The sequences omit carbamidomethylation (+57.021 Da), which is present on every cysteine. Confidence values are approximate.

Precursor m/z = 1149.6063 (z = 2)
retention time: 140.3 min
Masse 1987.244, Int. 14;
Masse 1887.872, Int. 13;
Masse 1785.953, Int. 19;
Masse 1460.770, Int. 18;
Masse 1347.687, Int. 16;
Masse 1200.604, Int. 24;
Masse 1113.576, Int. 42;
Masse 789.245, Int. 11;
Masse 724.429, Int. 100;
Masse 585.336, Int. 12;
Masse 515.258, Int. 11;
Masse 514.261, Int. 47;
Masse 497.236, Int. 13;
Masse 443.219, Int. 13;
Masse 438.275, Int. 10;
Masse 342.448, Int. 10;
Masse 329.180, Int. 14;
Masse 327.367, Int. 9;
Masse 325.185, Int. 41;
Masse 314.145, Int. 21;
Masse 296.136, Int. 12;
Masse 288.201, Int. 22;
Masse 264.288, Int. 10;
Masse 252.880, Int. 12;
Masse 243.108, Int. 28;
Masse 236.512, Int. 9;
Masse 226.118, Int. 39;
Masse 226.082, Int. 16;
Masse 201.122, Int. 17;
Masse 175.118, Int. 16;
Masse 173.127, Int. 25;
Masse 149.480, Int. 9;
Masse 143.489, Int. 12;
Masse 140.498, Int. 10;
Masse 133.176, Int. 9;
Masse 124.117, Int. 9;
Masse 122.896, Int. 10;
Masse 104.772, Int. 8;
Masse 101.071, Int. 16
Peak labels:
- imm(Q), 101.071
- a2, 173.127
- y1, 175.118
- b2, 201.122
- internal PQ, 226.118
- internal QN, 243.108
- y2, 288.201
- internal QNA, 314.145
- internal PQV, 325.185
- b3, 329.180
- b4, 443.219
- b5-17, 497.236
- b5, 514.261
- internal PQVLF, 585.336
- y6, 724.429
- y9, 1113.576
- y10, 1200.604
- y11, 1347.687
- y12, 1460.770
Hits:
1. SIQNAPQVLFSPYEPPLELR (prob. 0.99)
Theoretical neutral mass: 2297.2056 Da
Explained intensity: 70%
Backbone bonds with an ion: 11 of 19
Observed mass: 2297.198 Da
Stretches of unproven order: S1-I2, P6-V8, P12-E14, P15-E18

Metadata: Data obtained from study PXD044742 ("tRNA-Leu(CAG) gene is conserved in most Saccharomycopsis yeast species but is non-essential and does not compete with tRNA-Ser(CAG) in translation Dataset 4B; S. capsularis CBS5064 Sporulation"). The biological material was derived from Saccharomycopsis capsularis. Sample conditions: strain: CBS 5064; material: cells; treatment: sporulation conditions; medium: YM agar; time: 24 days at 25 °C. Proteins were proteolysed with trypsin. Data were collected with HCD fragmentation on Q Exactive.